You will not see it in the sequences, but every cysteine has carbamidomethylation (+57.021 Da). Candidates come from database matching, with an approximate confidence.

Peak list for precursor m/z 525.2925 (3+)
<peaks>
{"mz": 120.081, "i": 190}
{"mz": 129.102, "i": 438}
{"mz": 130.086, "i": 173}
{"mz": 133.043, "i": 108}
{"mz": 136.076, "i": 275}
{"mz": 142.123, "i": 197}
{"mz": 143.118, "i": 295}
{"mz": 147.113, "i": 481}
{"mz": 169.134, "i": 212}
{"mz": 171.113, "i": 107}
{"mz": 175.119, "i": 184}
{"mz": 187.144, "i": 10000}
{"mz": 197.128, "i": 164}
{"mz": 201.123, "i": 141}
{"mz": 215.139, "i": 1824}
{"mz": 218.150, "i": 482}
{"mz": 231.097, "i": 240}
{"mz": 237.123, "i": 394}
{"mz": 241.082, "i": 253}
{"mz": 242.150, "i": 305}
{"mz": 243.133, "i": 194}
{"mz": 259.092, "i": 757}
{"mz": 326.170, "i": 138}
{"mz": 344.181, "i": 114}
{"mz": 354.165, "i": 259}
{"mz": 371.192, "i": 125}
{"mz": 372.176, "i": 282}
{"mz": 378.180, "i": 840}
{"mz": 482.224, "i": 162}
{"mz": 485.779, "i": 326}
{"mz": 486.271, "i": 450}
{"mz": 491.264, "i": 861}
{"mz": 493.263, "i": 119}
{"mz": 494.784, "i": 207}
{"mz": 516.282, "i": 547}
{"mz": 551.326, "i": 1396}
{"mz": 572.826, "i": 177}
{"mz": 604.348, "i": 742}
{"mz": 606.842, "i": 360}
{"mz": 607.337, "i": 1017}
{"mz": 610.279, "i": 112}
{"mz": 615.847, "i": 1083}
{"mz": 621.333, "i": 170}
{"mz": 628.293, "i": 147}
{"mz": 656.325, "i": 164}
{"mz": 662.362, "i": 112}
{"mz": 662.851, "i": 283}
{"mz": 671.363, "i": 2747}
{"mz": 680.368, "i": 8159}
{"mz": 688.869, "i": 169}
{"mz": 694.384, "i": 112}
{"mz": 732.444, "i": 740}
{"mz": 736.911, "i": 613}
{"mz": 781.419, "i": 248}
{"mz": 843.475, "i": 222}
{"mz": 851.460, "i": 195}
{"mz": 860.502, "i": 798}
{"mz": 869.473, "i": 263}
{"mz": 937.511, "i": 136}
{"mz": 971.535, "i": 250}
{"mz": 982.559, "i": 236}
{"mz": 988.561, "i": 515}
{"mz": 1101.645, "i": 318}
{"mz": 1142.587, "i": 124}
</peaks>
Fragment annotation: a2 187.144, y11++ 680.368, y11-H2O++ 671.363, b2 215.139, y9++ 551.326, y10++ 615.847, y10-NH3++ 607.337, y4 491.264, y3 378.180, y7 860.502, EE internal 259.092, y5 604.348, y6 732.444, y12++ 736.911, y8 988.561, y2 218.150, y1 147.113, y8-NH3++ 486.271, y1-H2O 129.102, y10-H2O++ 606.842, y9 1101.645, LQ internal 242.150, IEE internal 372.176, IEE-H2O internal 354.165, EE-H2O internal 241.082, y8-NH3 971.535, EE-CO internal 231.097, y7-NH3 843.475, y8++ 494.784, IE internal 243.133, y1-NH3 130.086, b2-H2O 197.128, y2-NH3 201.123, b3-H2O 326.170, ELQ internal 371.192, b3 344.181, imm C(cam) 133.043
What it could be:
#1 TIEELQQKILCAK	high, 99%
Modified residues: only the fixed ones; Formula: C68H120N18O22S; Mass error: +0.7 ppm; Bonds covered: 12 of 12; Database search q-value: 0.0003; Source protein: Keratin, type I cuticular Ha4 (KRT34, O76011); Position in protein: 109-121; Species: Homo sapiens; Observed mass: 1572.856 Da

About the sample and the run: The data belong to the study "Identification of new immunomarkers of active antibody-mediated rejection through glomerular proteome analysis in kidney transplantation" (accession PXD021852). The sample material stems from Homo sapiens. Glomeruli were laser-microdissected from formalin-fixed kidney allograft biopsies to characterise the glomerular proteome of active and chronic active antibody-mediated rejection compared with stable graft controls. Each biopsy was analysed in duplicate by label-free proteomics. Digestion was done with trypsin. Acquired on Orbitrap Fusion Lumos.